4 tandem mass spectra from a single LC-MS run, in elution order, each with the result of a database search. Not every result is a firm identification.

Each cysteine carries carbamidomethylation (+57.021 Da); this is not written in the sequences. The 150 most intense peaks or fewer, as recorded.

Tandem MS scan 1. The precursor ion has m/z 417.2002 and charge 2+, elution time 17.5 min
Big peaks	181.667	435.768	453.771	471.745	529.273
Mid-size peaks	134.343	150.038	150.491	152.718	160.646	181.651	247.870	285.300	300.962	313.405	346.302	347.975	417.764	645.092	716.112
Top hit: unidentified

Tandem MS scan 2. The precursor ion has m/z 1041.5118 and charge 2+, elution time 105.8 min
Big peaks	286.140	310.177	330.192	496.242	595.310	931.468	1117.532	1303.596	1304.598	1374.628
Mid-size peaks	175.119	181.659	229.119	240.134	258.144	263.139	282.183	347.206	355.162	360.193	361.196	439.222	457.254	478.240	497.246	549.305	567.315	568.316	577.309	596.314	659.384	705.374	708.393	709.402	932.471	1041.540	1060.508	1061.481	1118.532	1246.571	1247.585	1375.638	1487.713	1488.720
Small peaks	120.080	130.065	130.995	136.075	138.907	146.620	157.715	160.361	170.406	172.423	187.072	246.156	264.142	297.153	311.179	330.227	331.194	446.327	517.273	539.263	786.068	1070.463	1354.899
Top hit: (-17.03)-QVVEGVLAGEGEPEQVMTAR [99%]
Theoretical neutral mass: 2081.0099 Da | Stretches of unproven order: Q1-V3, P13-E14
Peak annotations:
175.119 y1
246.156 y2
347.206 y3
478.240 y4
577.309 y5
705.374 y6
931.468 y8
1060.508 y9
1117.532 y10
1246.571 y11
1303.596 y12
1374.628 y13
1487.713 y14
310.177 b3
439.222 b4
496.242 b5
595.310 b6
708.393 b7
282.183 a3
567.315 a6
187.072 int(EG)
229.119 int(VE)
286.140 int(VEG)
355.162 int(PEQ)
311.179 b3 isotope
497.246 b5 isotope
568.316 a6 isotope
596.314 b6 isotope
709.402 b7 isotope
932.471 y8 isotope
1118.532 y10 isotope
1247.585 y11 isotope
1304.598 y12 isotope
1375.638 y13 isotope
1488.720 y14 isotope

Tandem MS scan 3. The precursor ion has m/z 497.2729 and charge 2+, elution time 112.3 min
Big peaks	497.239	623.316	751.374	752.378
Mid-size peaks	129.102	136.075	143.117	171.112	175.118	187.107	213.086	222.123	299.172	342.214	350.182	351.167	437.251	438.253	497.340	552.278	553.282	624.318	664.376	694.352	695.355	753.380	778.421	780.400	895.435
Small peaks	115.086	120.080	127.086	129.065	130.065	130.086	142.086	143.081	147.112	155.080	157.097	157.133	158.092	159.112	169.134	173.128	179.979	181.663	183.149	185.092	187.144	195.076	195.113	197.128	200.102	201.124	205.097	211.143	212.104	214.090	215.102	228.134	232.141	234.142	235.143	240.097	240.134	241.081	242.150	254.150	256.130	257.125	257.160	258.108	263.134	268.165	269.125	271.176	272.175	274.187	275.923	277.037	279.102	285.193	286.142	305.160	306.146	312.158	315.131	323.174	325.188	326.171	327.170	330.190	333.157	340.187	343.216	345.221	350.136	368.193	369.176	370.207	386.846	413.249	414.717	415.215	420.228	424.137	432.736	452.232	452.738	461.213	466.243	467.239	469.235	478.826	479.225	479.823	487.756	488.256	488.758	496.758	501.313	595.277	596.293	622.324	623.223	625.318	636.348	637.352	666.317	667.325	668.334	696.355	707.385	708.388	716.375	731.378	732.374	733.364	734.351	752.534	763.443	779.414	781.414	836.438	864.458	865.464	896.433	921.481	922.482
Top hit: ETVYGVAVR [85%]
Theoretical neutral mass: 992.5291 Da | Stretches of unproven order: E1-T2, G5-V6
Peak annotations:
175.118 y1
274.187 y2
345.221 y3
501.313 y5
664.376 y6
763.443 y7
158.092 y1-NH3
257.160 y2-NH3
213.086 b2-H2O
312.158 b3-H2O
136.075 imm(Y)
214.090 b2-H2O isotope
Likely interfering peptide: DVAAGAVSFR, 2+, precursor 496.76. Ions: b2 215.102, b3 286.142, y6 636.348, y7 707.385, y8 778.421

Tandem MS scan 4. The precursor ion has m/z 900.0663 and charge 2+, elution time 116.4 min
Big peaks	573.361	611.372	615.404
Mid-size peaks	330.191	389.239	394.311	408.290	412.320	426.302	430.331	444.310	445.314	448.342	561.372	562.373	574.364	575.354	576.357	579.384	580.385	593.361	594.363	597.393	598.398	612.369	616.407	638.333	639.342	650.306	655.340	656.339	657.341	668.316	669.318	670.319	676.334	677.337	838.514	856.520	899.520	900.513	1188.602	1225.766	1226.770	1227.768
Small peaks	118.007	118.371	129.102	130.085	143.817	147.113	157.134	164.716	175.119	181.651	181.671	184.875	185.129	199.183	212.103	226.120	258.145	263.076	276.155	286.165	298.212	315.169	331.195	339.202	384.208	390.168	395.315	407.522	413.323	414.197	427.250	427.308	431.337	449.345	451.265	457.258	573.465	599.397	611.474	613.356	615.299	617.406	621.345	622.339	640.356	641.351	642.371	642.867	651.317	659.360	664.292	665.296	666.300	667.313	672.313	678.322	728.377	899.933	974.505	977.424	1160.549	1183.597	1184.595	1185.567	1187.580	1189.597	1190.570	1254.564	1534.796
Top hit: unidentified

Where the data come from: The sample material stems from Mycobacterium tuberculosis H37Rv. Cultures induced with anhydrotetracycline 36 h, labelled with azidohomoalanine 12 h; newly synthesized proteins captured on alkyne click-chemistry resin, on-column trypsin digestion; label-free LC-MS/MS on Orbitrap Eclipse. The protein sample was treated with trypsin for digestion. These spectra were measured on Orbitrap Eclipse.